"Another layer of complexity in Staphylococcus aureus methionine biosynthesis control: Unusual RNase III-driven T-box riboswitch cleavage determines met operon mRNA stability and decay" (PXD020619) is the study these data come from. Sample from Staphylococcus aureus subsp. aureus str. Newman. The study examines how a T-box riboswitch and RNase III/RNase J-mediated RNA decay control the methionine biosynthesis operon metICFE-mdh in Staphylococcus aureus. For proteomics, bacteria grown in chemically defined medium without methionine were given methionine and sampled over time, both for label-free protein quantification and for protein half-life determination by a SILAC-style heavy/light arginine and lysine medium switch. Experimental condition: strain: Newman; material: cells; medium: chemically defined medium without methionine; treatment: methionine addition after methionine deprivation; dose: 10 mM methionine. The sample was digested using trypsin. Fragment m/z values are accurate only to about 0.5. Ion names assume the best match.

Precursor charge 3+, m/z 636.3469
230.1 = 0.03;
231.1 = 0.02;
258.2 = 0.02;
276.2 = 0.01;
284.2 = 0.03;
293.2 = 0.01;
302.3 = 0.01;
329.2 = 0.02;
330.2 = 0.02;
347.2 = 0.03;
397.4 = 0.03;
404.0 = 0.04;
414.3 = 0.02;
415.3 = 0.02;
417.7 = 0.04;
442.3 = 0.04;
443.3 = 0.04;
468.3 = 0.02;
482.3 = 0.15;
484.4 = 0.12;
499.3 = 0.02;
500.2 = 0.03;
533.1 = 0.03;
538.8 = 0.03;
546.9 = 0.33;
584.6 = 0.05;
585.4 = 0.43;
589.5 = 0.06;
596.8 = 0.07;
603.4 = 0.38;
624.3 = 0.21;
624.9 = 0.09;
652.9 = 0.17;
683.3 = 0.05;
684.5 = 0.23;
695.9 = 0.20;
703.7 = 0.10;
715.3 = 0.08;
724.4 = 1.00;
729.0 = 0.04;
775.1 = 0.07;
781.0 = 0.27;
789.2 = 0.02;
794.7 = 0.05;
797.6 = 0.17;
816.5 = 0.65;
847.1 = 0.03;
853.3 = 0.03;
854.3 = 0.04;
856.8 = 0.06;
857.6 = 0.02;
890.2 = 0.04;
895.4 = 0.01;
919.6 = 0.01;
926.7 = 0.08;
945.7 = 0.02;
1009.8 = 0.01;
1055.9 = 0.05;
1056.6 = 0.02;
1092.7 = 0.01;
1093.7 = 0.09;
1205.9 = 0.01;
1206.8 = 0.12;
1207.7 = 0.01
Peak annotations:
- 258.2: b2-H2O
- 276.2: b2
- 284.2: y2
- 329.2: b3-H2O
- 330.2: b3-NH3
- 347.2: b3
- 397.4: y3
- 417.7: b8-H2O^2+
- 442.3: b4-H2O
- 443.3: b4-NH3
- 482.3: b9-H2O^2+
- 484.4: y4
- 499.3: b5-H2O
- 500.2: b5-NH3
- 546.9: b10-H2O^2+
- 585.4: y5
- 596.8: y10^2+
- 603.4: b11-H2O^2+
- 652.9: b12-H2O^2+
- 684.5: y6
- 695.9: y12^2+
- 703.7: b13-H2O^2+
- 715.3: b7
- 724.4: y13^2+
- 781.0: y14^2+
- 797.6: y7
- 816.5: y15^2+
- 890.2: y16^2+
- 926.7: y8
Candidate: QFALGPTHEELVTSIVR(+10.01) (99%)
PTMs: a heavy SILAC label on R17
Monoisotopic mass: 1906.0188 Da
Precursor mass error: +0.0 ppm
Explained intensity: 78%
Bond coverage: 13 of 16
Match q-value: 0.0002
From protein: Proline--tRNA ligase (proS, A6QGG3)
Measured neutral mass: 1906.019 Da